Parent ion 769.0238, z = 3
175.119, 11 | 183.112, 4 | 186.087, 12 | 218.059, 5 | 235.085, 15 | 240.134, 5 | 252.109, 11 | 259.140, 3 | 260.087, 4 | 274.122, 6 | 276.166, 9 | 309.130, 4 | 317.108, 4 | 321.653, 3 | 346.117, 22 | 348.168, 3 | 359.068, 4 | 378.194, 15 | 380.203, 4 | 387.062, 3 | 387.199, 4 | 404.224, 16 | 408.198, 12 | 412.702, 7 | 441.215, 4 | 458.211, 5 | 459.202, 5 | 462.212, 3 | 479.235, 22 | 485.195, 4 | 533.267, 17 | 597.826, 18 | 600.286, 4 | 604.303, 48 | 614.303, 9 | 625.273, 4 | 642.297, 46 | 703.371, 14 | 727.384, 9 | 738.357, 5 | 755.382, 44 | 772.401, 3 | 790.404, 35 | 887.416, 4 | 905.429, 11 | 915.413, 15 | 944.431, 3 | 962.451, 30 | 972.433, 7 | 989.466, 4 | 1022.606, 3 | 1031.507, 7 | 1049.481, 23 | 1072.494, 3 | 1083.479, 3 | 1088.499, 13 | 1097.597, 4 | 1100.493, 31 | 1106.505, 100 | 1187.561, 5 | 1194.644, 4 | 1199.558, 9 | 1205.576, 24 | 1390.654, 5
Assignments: y1 (175.119); internal GQ (186.087); internal C[+57.0215]G (218.059); b2-NH3 (235.085); b2 (252.109); y2-NH3 (259.140); internal SGD (260.087); internal LC[+57.0215] (274.122); y2 (276.166); b3 (309.130); internal GSGD (317.108); b6²⁺ (321.653); internal C[+57.0215]GQ (346.117); b7²⁺ (378.194); a4 (380.203); y3-NH3 (387.199); y3 (404.224); b4 (408.198); b8²⁺ (458.211); internal LC[+57.0215]GQ (459.202); b5-NH3 (462.212); b5 (479.235); y4 (533.267); b11²⁺ (600.286); y5 (604.303); a6 (614.303); b6-NH3 (625.273); b6 (642.297); y6 (703.371); a7 (727.384); b7-NH3 (738.357); b7 (755.382); y7 (790.404); y8-H2O (887.416); y8 (905.429); b8 (915.413); y9 (962.451); b9 (972.433); y10 (1049.481); a10 (1072.494); y11-H2O (1088.499); b10 (1100.493); y11 (1106.505); y12-H2O (1187.561); b11 (1199.558); y12 (1205.576); y14 (1390.654)
Interpretation: HNGVAYLC[+57.0215]GQVGSGDSVAEQTR
Est. probability: 99%
Also possible: none in contention
Modified residues: carbamidomethylation on C8
Chemical formula: C94H149N31O35S
Theoretical neutral mass: 2304.0553 Da
Backbone bonds with an ion: 20 of 21
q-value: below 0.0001
Protein: Endoribonuclease L-PSP family protein (SPO2949, Q5LP99)
Organism: Ruegeria pomeroyi
Order taken from the database: H1-N2

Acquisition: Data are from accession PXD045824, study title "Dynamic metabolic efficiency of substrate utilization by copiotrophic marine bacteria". The study covers Alteromonas macleodii and Ruegeria pomeroyi DSS-3. The sample: strain: DSS-3; material: cells; medium: acetate. Digested with trypsin. The mass spectrometer used for acquisition was Orbitrap Fusion.